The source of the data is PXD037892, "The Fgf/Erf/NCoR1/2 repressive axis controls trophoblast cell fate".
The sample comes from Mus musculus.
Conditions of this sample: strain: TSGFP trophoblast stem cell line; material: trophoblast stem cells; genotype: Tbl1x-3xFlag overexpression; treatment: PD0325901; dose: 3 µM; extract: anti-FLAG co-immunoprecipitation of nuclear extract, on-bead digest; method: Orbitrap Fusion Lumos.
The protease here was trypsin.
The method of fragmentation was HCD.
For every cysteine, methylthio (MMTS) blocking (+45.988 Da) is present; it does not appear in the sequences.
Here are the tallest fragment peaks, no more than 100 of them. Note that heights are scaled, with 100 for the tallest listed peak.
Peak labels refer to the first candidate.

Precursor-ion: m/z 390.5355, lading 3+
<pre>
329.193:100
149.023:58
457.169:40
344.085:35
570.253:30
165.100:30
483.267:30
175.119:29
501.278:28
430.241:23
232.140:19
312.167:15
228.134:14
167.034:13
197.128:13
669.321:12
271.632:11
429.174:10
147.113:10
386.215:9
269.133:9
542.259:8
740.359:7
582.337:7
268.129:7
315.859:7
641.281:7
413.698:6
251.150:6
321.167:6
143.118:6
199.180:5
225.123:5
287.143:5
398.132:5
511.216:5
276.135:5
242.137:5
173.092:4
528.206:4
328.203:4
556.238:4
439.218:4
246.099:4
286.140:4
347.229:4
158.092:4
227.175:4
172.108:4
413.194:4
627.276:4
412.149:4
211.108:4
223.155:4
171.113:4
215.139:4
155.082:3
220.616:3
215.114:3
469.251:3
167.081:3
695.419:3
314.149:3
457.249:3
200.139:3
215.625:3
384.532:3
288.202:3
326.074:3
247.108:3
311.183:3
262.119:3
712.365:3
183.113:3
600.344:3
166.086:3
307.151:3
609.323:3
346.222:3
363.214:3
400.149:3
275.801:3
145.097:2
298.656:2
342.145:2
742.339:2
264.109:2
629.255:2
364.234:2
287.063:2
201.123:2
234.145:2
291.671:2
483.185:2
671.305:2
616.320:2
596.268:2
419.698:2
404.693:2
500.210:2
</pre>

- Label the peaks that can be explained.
  143.12 [VA-CO internal], 145.10 [AT-CO internal], 155.08 [PG internal], 158.09 [y1-NH3], 165.10 [y3 2+], 171.11 [VA internal], 173.09 [AT internal], 175.12 [y1], 199.18 [LL-CO internal], 215.11 [y2-NH3], 215.63 [y4 2+], 223.16 [HL-CO internal], 227.18 [LL internal], 232.14 [y2], 242.14 [y5-H2O 2+], 251.15 [HL internal], 287.06 [CH internal], 291.67 [y6-H2O 2+], 311.18 [y3-H2O], 312.17 [y3-NH3], 326.07 [b3-H2O], 329.19 [y3], 344.09 [b3], 364.23 [HLL internal], 384.53 [precursor-H2O 3+], 400.15 [CHL internal], 429.17 [a4], 430.24 [y4], 457.17 [b4], 483.27 [y5-H2O], 501.28 [y5], 542.26 [a5], 570.25 [b5], 582.34 [y6-H2O], 600.34 [y6], 669.32 [b6], 695.42 [y7-H2O], 712.37 [a7], 740.36 [b7]

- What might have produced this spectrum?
  GCHLLVATPGR
Chance of being right: 0.99
Also possible: none found

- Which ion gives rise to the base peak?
  That peak, m/z 329.193, is y3: the last 3 residues (PGR), charge 1+.

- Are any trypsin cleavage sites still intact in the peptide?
  The peptide contains none.

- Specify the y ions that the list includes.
  y1, y2, y3, y4, y5 and y6.